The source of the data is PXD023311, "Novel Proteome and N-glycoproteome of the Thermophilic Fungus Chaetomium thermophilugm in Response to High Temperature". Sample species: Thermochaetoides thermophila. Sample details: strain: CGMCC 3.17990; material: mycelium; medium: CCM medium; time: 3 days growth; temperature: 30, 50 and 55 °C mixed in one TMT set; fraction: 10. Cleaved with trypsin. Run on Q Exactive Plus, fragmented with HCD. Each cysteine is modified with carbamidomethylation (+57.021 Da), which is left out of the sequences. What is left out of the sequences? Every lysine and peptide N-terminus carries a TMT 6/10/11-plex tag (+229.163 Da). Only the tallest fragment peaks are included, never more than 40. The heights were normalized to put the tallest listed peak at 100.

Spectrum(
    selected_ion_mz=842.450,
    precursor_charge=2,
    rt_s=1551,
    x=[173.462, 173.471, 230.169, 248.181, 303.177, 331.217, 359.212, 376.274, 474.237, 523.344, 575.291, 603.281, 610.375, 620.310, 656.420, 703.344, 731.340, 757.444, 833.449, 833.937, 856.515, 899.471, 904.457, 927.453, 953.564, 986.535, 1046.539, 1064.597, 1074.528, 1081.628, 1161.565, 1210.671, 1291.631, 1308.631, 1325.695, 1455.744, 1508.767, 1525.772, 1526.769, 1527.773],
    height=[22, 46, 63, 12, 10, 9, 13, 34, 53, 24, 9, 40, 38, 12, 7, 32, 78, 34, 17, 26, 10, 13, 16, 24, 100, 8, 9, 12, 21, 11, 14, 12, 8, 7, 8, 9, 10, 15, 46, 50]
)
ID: EDEQPVFSFK (very high, 99%)
Molecular formula: C72[13C]8H120N14[15N]2O23; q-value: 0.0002; Taxon: Chaetomium thermophilum; Stretches of unproven order: none
Assigned peaks: y1 at 376.27; y2 at 523.34; y3 at 610.38; y4 at 757.44; y5 at 856.52; y6 at 953.56; y7 at 1081.63; y8 at 1210.67; y9 at 1325.70; b1 at 359.21; b2 at 474.24; b3 at 603.28; b4 at 731.34; b6 at 927.45; b7 at 1074.53; b8 at 1161.57; b9 at 1308.63; y7-NH3 at 1064.60; a1 at 331.22; a3 at 575.29; a4 at 703.34; a6 at 899.47; a7 at 1046.54; p-H2O^2 at 833.45; p-NH3^2 at 833.94; whole tag at 230.17